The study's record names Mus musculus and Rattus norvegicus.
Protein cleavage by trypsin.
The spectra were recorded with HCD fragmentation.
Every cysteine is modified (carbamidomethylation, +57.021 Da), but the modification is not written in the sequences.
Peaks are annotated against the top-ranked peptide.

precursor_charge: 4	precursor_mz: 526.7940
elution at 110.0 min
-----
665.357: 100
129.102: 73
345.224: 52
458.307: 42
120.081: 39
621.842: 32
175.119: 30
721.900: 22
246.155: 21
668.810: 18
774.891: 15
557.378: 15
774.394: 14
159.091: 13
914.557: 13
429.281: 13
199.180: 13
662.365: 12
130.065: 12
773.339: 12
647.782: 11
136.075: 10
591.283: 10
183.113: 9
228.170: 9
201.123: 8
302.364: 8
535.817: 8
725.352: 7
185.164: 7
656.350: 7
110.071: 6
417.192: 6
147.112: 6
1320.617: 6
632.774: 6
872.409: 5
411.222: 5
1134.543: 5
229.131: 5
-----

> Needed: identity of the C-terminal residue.
Residue: arginine (R).

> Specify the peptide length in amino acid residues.
It contains 18 residues.

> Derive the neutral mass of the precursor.
It comes to 2103.147 Da, via (m/z − 1.00728) × 4.

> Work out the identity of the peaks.
175.119 y1 +R, 246.155 y2 +A, 345.224 y3 +V, 458.307 y4 +L, 557.378 y5 +V, 535.817 y9²⁺, 621.842 y11²⁺ +GD, 665.357 y12²⁺ +S, 721.900 y13²⁺ +L, 228.170 b2 +VK, 662.365 b5 +WTF, 774.394 b13²⁺, 229.131 y2-NH3, 656.350 y12-H2O²⁺, 183.113 int LS-H2O, 201.123 int LS, 120.081 F immonium, 159.091 W immonium, 774.891 b13²⁺ isotope

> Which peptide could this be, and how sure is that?
  VKWTFLSGDREVEVLVAR, 99%

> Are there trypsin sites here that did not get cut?
Missed sites: 2, after K2 and R10.

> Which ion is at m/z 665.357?
The ion observed at m/z 665.357 is y12²⁺. It represents the last 12 residues (SGDREVEVLVAR), charge 2+.

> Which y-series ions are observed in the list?
y1, y2, y3, y4, y5, y9, y11, y12 and y13.